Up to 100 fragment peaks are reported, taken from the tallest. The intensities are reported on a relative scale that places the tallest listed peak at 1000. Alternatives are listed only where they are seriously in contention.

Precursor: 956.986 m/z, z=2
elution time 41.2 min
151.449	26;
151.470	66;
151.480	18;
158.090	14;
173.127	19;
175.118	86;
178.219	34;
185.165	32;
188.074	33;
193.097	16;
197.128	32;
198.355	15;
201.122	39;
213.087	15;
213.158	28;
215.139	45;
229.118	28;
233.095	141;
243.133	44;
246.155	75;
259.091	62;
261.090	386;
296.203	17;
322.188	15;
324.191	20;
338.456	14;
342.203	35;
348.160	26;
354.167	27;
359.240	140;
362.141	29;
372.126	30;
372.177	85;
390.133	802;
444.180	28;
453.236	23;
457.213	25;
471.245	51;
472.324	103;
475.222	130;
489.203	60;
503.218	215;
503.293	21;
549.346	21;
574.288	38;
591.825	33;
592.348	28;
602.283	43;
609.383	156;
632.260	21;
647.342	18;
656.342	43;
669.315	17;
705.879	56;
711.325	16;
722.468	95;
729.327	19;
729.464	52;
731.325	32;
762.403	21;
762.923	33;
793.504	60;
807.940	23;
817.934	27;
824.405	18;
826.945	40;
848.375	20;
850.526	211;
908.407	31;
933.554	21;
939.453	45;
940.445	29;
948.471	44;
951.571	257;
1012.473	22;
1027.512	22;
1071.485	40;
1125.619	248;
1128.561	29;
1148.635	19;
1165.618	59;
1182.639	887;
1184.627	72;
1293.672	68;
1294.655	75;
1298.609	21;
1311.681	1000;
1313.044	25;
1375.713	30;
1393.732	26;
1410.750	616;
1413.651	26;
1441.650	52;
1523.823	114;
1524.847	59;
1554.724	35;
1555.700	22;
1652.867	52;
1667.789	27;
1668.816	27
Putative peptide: MEEIVEGC(pam)TGALHILAR
Match confidence: 90%
Formula: C81H137N23O26S2
Calculated monoisotopic mass: 1911.9547 Da
Share of listed intensity explained: 85%
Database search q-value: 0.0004
Order not shown by the fragments: M1-E2
Peak assignments:
ion	m/z
y1 +R	175.118
y2 +A	246.155
y3 +L	359.240
y4 +I	472.324
y5 +H	609.383
y6 +L	722.468
y7 +A	793.504
y8 +G	850.526
y9 +T	951.571
y10 +C(pam)	1125.619
y11 +G	1182.639
y11++	591.825
y12 +E	1311.681
y12++	656.342
y13 +V	1410.750
y13++	705.879
y14 +I	1523.823
y15 +E	1652.867
y15++	826.945
b2 +ME	261.090
b3 +E	390.133
b4 +I	503.218
b5 +V	602.283
b6 +E	731.325
b13	1441.650
b14 +I	1554.724
b15 +L	1667.789
y1-NH3	158.090
y5-NH3	592.348
y9-H2O	933.554
y11-NH3	1165.618
y12-H2O	1293.672
y12-NH3	1294.655
y12-H2O++	647.342
y13-NH3	1393.732
y15-H2O++	817.934
b3-H2O	372.126
a2	233.095
a3	362.141
a4	475.222
a5	574.288
a13	1413.651
p-NH3++	948.471
internal-IV-CO	185.165
internal-VE-CO	201.122
internal-IV	213.158
internal-EI-CO	215.139
internal-VE	229.118
internal-EI	243.133
internal-EE	259.091
internal-ALH	322.188
internal-EIV-H2O	324.191
internal-EIV	342.203
internal-EEI-H2O	354.167
internal-EEI	372.177
internal-EEIV	471.245

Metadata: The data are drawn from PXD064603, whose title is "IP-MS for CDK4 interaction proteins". The sample was taken from Homo sapiens. Conditions of this sample: strain: HEK-293T; material: cells; genotype: Flag empty vector; treatment: anti-Flag immunoprecipitation; time: 48 h after transfection; extract: Flag M2-agarose pull-down, SDS-PAGE. Proteins were cut into peptides with trypsin. Fragment spectra were generated by HCD and measured on Orbitrap Fusion Lumos.